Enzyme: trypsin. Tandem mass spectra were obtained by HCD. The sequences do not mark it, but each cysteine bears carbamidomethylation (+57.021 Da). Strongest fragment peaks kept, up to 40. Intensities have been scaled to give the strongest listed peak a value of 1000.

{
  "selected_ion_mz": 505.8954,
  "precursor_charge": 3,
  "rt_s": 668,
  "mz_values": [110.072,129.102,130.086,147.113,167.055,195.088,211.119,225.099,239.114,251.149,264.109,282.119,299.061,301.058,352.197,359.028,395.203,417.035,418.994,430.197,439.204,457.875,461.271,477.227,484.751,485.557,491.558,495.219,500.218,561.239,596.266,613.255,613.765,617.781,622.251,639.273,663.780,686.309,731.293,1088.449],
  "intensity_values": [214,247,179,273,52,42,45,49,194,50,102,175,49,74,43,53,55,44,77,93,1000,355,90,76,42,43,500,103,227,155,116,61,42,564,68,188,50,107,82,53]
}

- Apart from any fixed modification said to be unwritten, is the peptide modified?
  Yes. The peptide carries the following: carbamylation on the N-terminus.

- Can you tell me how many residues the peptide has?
  Residues: 12.

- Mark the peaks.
  147.113 -> y1 | 477.227 -> y4 | 439.204 -> y7(2+) | 561.239 -> y9(2+) | 617.781 -> y10(2+) | 686.309 -> y11(2+) | 457.875 -> y11(3+) | 282.119 -> b2 | 395.203 -> b3 | 639.273 -> b5 | 129.102 -> y1-H2O | 130.086 -> y1-NH3 | 430.197 -> y7-H2O(2+) | 264.109 -> b2-H2O | 500.218 -> prec-NH3(3+) | 251.149 -> internal-HL | 495.219 -> internal-HLED | 110.072 -> imm H

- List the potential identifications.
  1) [+43.0058]-THLEDERDNSEK (0.99)